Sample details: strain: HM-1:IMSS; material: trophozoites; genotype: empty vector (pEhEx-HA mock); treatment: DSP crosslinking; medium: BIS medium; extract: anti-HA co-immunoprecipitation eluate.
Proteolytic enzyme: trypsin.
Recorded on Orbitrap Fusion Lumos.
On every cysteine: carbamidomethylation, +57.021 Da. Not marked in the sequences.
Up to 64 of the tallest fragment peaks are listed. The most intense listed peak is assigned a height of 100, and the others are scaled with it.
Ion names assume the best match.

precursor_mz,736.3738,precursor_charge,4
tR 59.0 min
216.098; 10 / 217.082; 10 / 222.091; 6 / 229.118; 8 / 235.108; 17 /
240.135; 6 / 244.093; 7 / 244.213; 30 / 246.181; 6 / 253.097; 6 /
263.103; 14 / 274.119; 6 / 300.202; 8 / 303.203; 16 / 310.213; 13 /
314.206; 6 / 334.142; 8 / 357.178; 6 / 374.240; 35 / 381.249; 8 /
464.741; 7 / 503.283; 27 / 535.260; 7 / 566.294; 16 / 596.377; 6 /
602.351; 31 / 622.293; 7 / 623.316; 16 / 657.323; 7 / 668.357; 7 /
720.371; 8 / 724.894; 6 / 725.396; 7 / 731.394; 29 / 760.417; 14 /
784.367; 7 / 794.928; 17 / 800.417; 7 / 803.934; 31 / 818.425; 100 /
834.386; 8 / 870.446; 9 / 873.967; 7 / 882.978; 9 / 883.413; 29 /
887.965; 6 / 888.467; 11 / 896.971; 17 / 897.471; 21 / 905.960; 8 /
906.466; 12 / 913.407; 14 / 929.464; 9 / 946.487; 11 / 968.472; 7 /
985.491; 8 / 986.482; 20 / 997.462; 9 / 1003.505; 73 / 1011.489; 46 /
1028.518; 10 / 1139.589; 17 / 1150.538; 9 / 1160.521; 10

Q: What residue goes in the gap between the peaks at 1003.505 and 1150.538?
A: The spacing comes out at 147.033. That corresponds to methionine (M) with oxidation, residue mass 147.035.

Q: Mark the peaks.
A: [(246.18, "y2 +VK"), (303.20, "y3 +G"), (374.24, "y4 +A"), (503.28, "y5 +E"), (602.35, "y6 +V"), (731.39, "y7 +E"), (818.43, "y8 +S"), (946.49, "y9 +Q"), (1003.51, "y10 +G"), (1150.54, "y11 +M(+15.99)"), (566.29, "b5"), (623.32, "b6 +G"), (720.37, "b7 +P"), (1011.49, "b9 +YQ"), (1139.59, "b10 +K"), (668.36, "b12 2+ +PV"), (724.89, "b13 2+ +L"), (760.42, "b14 2+ +A"), (803.93, "b15 2+ +S"), (896.97, "b16 2+ +W"), (800.42, "y8-H2O"), (929.46, "y9-NH3"), (464.74, "y9-H2O 2+"), (985.49, "y10-H2O"), (986.48, "y10-NH3"), (794.93, "b15-H2O 2+"), (887.97, "b16-H2O 2+"), (888.47, "b16-NH3 2+"), (216.10, "int. QS"), (217.08, "int. SE"), (229.12, "int. VE"), (274.12, "int. SW"), (310.21, "int. PVL"), (357.18, "int. VEAG"), (381.25, "int. PVLA"), (725.40, "b13 2+ isotope"), (897.47, "b16 2+ isotope")]

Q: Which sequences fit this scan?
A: SLVEHGPYQKPVLASWM(+15.99)GQSEVEAGVK, near certain, 99%

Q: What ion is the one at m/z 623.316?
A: The signal at m/z 623.316 is annotated b6: the first 6 residues (SLVEHG), charge 1+.

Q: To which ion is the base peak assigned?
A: That peak, m/z 818.425, is y8: the last 8 residues (SEVEAGVK), charge 1+.